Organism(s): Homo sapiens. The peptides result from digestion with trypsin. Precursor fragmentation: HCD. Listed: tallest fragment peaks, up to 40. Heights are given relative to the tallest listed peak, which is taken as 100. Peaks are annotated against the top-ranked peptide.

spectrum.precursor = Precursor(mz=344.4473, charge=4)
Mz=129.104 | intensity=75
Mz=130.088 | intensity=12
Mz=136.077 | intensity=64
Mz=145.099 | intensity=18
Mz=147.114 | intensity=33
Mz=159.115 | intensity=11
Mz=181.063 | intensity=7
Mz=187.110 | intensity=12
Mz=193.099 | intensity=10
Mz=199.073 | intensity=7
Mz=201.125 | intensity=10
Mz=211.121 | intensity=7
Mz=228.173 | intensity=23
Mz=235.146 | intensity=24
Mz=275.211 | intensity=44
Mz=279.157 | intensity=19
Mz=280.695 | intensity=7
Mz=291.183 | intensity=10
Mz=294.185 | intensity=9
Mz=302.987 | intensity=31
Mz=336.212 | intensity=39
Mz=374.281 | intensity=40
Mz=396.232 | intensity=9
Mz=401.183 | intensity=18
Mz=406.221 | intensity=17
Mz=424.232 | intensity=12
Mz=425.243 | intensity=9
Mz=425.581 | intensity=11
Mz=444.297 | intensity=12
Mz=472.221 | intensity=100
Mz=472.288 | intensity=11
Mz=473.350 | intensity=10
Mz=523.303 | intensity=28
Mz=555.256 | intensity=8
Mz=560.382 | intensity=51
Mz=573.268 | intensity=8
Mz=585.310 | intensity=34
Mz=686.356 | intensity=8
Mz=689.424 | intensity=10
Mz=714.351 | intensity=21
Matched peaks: y1 +K 147.114, y2 +K 275.211, y3 +V 374.281, y4 +V 473.350, y5 +S 560.382, y5^2 280.695, y6 +E 689.424, y11^3 425.243, b5 573.268, b6 +L 686.356, y1-18 129.104, y1-17 130.088, y6-18^2 336.212, b5-18 555.256, a2 145.099, internal-RED 401.183, internal-ARED 472.221, y11^3+i 425.581
What it could be:
#1 TAREDLESVVKK: high
Mods: none; Calculated mass: 1373.7514 Da; Matched intensity: 56%; From protein: Rab proteins geranylgeranyltransferase component A 2 (CHML, P26374); Taxon: Homo sapiens; Order not fixed by the main ion series: A2-D5